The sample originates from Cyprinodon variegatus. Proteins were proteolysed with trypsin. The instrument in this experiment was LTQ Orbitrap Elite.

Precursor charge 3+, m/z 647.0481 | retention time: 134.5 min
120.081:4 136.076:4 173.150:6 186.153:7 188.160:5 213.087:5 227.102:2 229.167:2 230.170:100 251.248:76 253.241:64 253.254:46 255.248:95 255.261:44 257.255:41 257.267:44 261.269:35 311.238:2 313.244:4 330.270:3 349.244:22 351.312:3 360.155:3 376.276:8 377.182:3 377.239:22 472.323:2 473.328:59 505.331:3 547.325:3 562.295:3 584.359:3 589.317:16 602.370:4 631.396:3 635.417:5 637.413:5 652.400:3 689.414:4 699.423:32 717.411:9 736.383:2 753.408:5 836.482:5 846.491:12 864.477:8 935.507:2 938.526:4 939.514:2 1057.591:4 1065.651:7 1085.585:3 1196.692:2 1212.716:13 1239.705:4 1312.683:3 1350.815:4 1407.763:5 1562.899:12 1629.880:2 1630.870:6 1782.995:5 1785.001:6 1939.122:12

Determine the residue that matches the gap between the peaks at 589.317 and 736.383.
With a residue mass of 147.068, phenylalanine (F) matches the gap of 147.066.

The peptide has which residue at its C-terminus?
It is lysine (K).

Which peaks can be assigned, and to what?
  120.081 imm(F)
  230.170 intact tag
  349.244 a1
  360.155 internal PDF
  376.276 y1
  377.239 b1
  473.328 y2
  547.325 b5++
  584.359 y3-H2O
  589.317 b3
  602.370 y3
  652.400 internal FK[TMT6plex]F
  699.423 y4
  717.411 internal PDFK[TMT6plex]
  736.383 b4
  846.491 y5
  864.477 internal PDFK[TMT6plex]F
  1350.815 y7
  1562.899 y9
  1939.122 precursor

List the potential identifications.
#1 [TMT6plex]-FPDFK[TMT6plex]FPEPK[TMT6plex] | near certain, 99%